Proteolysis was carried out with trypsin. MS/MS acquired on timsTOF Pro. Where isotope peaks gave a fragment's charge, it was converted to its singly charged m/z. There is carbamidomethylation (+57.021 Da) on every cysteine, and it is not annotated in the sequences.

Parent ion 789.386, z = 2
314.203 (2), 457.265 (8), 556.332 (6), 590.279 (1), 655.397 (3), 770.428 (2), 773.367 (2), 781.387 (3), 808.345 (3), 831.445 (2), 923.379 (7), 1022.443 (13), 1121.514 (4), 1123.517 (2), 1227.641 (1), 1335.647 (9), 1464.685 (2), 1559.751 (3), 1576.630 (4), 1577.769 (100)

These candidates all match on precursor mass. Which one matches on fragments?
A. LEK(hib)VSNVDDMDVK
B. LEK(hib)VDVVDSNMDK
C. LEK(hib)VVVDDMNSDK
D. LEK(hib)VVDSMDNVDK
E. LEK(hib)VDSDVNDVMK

Option D, LEK(hib)VVDSMDNVDK. Matched b and y ions: 6 for A, 8 for B, 8 for C, 11 for D and 6 for E.

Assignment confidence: 90%
Peaks accounted for:
590.279	y5
808.345	y7
923.379	y8
1022.443	y9
1121.514	y10
1335.647	y11
1464.685	y12
457.265	b3
556.332	b4
655.397	b5
770.428	b6
1577.769	precursor